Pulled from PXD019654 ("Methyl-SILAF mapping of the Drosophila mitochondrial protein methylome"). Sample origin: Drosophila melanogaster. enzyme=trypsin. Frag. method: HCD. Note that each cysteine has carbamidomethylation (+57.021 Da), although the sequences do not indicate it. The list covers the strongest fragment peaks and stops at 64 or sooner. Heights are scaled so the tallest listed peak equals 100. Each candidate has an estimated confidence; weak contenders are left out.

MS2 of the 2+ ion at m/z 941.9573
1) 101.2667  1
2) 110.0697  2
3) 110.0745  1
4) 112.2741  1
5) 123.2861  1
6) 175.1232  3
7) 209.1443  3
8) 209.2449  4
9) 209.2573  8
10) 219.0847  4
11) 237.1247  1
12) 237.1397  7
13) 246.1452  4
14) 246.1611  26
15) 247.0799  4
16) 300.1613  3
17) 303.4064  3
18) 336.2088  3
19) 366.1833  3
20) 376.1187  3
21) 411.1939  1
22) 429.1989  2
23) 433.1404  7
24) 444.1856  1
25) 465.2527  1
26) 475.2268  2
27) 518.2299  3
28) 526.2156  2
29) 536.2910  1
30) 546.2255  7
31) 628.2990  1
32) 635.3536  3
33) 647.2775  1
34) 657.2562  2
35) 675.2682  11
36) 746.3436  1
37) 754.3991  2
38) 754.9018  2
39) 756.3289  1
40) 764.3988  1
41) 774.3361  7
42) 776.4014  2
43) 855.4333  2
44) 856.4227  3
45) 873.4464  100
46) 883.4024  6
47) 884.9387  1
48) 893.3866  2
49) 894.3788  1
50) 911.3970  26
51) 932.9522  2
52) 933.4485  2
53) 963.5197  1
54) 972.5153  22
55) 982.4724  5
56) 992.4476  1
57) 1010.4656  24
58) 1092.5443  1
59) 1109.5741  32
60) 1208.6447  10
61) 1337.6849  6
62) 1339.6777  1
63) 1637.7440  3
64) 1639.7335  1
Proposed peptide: DMEGLEVHVPSTINDAR [99%]
Mods: none
Matched intensity: 75%
Backbone bonds with an ion: 9 of 16
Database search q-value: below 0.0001
Protein: Adrenodoxin-like protein 2, mitochondrial (Fdx2, Q8SZA8)
Residues: 134-150
Species: Drosophila melanogaster
Observed mass: 1881.900 Da
Order not shown by the fragments: D1-E3, P10-I13, N14-D15, A16-R17
Fragment assignments:
110.0697 → immonium H
376.1187 → b3
429.1989 → int EGLE
433.1404 → b4
475.2268 → y4
518.2299 → a5
546.2255 → b5
628.2990 → int PSTIND
647.2775 → a6
657.2562 → b6-H2O
675.2682 → b6
746.3436 → a7
754.3991 → y14^2
754.9018 → y14^2 iso1
756.3289 → b7-H2O
774.3361 → b7
855.4333 → y8-H2O
856.4227 → y8-NH3
873.4464 → y8
883.4024 → a8
893.3866 → b8-H2O
911.3970 → b8
932.9522 → prec-H2O^2
933.4485 → prec-NH3^2
972.5153 → y9
982.4724 → a9
992.4476 → b9-H2O
1010.4656 → b9
1092.5443 → y10-NH3
1109.5741 → y10
1208.6447 → y11
1337.6849 → y12
1637.7440 → b15